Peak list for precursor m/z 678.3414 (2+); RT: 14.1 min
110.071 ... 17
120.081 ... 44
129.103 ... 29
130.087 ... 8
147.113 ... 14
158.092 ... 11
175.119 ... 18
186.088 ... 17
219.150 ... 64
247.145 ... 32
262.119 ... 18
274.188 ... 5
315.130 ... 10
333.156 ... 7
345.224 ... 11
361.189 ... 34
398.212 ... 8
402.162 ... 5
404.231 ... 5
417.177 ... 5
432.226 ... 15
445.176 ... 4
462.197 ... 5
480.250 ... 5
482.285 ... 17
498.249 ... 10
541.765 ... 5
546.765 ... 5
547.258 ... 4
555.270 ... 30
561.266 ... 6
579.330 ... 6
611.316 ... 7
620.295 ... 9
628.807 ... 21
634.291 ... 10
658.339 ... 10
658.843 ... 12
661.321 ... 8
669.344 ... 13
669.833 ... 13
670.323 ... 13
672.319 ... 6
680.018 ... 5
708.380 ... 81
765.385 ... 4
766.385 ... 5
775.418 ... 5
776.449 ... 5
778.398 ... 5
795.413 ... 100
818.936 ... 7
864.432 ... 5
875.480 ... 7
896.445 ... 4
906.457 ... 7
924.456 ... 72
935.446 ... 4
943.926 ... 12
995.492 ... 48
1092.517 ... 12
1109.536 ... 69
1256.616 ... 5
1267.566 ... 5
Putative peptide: VFNAESPEHAVR
ID confidence: 0.99
Modifications: none
Calculated monoisotopic mass: 1354.6630 Da
Precursor mass error: +3.9 ppm
Explained intensity: 77%
Cleavages seen: 10 of 11
From protein: UPF0212 protein MMP1509 (MMP1509, P0CW69)
Location: 79-90
Species: Methanococcus maripaludis
Residues the ladder does not order: P7-E8
Interpreted peaks:
110.071 ... 17 <imm H>
120.081 ... 44 <imm F>
129.103 ... 29 <none>
130.087 ... 8 <none>
147.113 ... 14 <none>
158.092 ... 11 <y1-NH3>
175.119 ... 18 <y1>
186.088 ... 17 <internal NA>
219.150 ... 64 <a2>
247.145 ... 32 <b2>
262.119 ... 18 <internal FN>
274.188 ... 5 <y2>
315.130 ... 10 <internal NAE>
333.156 ... 7 <internal FNA>
345.224 ... 11 <y3>
361.189 ... 34 <b3>
398.212 ... 8 <y7^2>
402.162 ... 5 <internal NAES>
404.231 ... 5 <a4>
417.177 ... 5 <none>
432.226 ... 15 <b4>
445.176 ... 4 <none>
462.197 ... 5 <internal FNAE>
480.250 ... 5 <none>
482.285 ... 17 <y4>
498.249 ... 10 <y9^2>
541.765 ... 5 <none>
546.765 ... 5 <none>
547.258 ... 4 <none>
555.270 ... 30 <y10^2>
561.266 ... 6 <b5>
579.330 ... 6 <none>
611.316 ... 7 <none>
620.295 ... 9 <y11-NH3^2>
628.807 ... 21 <y11^2>
634.291 ... 10 <none>
658.339 ... 10 <none>
658.843 ... 12 <none>
661.321 ... 8 <none>
669.344 ... 13 <none>
669.833 ... 13 <parent-NH3^2>
670.323 ... 13 <none>
672.319 ... 6 <none>
680.018 ... 5 <none>
708.380 ... 81 <y6>
765.385 ... 4 <none>
766.385 ... 5 <none>
775.418 ... 5 <none>
776.449 ... 5 <none>
778.398 ... 5 <none>
795.413 ... 100 <y7>
818.936 ... 7 <none>
864.432 ... 5 <none>
875.480 ... 7 <none>
896.445 ... 4 <none>
906.457 ... 7 <none>
924.456 ... 72 <y8>
935.446 ... 4 <none>
943.926 ... 12 <none>
995.492 ... 48 <y9>
1092.517 ... 12 <y10-NH3>
1109.536 ... 69 <y10>
1256.616 ... 5 <y11>
1267.566 ... 5 <none>

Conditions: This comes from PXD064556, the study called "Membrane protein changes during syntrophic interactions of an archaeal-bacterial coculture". Organisms in this study: Nitratidesulfovibrio vulgaris str. Hildenborough and Methanococcus maripaludis S2. Sample conditions: treatment: monoculture; material: whole cells; medium: CCMA medium, anaerobic, 37 °C; time: stationary phase. Proteins were digested with trypsin. Spectra were recorded on Orbitrap Exploris 480 using HCD fragmentation.